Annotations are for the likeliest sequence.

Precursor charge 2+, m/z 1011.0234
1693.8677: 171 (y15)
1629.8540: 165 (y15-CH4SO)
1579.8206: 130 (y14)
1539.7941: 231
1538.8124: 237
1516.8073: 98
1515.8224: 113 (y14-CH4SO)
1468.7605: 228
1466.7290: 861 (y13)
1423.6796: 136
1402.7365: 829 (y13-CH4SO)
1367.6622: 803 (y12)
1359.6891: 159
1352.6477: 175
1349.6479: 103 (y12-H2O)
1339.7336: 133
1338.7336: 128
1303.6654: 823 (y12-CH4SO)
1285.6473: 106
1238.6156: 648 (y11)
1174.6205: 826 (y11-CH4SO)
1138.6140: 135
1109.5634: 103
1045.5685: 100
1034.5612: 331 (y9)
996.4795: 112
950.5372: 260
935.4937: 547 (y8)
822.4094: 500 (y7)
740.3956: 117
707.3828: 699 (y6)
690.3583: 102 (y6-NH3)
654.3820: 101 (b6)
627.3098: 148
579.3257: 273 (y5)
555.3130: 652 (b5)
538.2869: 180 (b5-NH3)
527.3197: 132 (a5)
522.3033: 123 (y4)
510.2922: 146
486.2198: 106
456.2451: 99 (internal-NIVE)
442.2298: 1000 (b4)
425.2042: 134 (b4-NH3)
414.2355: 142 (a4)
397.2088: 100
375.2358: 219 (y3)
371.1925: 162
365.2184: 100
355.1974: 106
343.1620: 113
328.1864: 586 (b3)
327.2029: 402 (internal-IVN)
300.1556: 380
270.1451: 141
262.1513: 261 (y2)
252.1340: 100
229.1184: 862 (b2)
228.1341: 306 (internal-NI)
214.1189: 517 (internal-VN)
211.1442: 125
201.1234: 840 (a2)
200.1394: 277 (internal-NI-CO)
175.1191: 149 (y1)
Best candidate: DIVNIVEGM(+15.99)VLDQGFLSR
Chance of being right: 99%
Calculated mass: 2020.0299 Da; Backbone bonds with an ion: 15 of 17; Protein: Chaperonin 1 60 kDa (EHI_178570, A0A8U0WP12); Species: Entamoeba histolytica; Neutral mass: 2020.032 Da
Another precursor seems to contribute: IPATVAETVSTPLLGFFEK (2+), giving b2 211.14, y5 627.31, y6 740.40, y8 950.54, y10 1138.61, y12 1338.73, y14 1538.81

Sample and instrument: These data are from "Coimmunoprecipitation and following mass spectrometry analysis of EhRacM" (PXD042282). Organism(s): Entamoeba histolytica HM-1:IMSS. Recorded for this sample: strain: HM-1:IMSS; material: trophozoites; genotype: HA-EhRacM overexpression; treatment: DSP crosslinking; medium: BIS medium; extract: anti-HA co-immunoprecipitation eluate. Digestion: trypsin. MS instrument: Orbitrap Fusion Lumos.